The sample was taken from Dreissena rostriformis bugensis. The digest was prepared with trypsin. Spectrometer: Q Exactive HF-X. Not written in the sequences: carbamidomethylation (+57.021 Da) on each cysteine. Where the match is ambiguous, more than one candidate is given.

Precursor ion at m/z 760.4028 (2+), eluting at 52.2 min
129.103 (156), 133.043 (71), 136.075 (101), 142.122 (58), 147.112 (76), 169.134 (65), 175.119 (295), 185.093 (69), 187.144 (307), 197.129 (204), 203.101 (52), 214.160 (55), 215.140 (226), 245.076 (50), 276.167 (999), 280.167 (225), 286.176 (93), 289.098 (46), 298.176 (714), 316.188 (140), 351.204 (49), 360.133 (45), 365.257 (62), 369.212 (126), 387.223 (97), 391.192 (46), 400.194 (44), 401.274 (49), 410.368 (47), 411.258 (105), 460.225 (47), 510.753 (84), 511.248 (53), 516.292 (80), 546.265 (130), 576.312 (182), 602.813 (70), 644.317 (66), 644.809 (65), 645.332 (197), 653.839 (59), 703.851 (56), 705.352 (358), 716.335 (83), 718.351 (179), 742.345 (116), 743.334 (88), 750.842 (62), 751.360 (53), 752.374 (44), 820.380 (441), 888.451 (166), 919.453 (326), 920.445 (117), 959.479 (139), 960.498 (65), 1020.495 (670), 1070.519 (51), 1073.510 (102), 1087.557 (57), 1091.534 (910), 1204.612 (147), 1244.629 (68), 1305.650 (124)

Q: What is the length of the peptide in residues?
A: Residues: 14.

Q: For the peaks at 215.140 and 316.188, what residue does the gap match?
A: The peaks are 101.048 apart, matching threonine (T) with residue mass 101.048.

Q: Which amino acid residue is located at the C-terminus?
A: Residue: arginine (R).

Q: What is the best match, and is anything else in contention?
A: LTTIATVDEGKDTR (near certain)

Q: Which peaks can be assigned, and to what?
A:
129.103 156 ?
133.043 71 ?
136.075 101 ?
142.122 58 ?
147.112 76 ?
169.134 65 ?
175.119 295 y1
185.093 69 TT-H2O internal
187.144 307 a2
197.129 204 b2-H2O
203.101 52 TT internal
214.160 55 ?
215.140 226 b2
245.076 50 DE internal
276.167 999 y2
280.167 225 ?
286.176 93 TIA internal
289.098 46 ?
298.176 714 b3-H2O
316.188 140 b3
351.204 49 ?
360.133 45 ?
365.257 62 ?
369.212 126 ?
387.223 97 TTIA internal
391.192 46 y3
400.194 44 ?
401.274 49 ?
410.368 47 ?
411.258 105 b4-H2O
460.225 47 y8++
510.753 84 y9++
511.248 53 ?
516.292 80 ?
546.265 130 y10++
576.312 182 y5
602.813 70 y11++
644.317 66 ?
644.809 65 ?
645.332 197 ?
653.839 59 ?
703.851 56 y13++
705.352 358 y6
716.335 83 ?
718.351 179 ?
742.345 116 ?
743.334 88 ?
750.842 62 ?
751.360 53 ?
752.374 44 ?
820.380 441 y7
888.451 166 ?
919.453 326 y8
920.445 117 ?
959.479 139 ?
960.498 65 ?
1020.495 670 y9
1070.519 51 ?
1073.510 102 y10-H2O
1087.557 57 ?
1091.534 910 y10
1204.612 147 y11
1244.629 68 b12
1305.650 124 y12

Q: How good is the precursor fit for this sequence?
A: The error is +1.4 ppm, given a calculated m/z of 760.4018.

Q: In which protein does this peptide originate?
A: Regucalcin (DPMN_192708, A0A9D4BFX8, Dreissena polymorpha), residues 85 to 98; number of other genes with the same peptide: 1.

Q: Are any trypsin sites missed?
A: 1, namely after K11.

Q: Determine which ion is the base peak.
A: Ion: y2. m/z: 276.167. Corresponds to the last 2 residues (TR), charge 1+.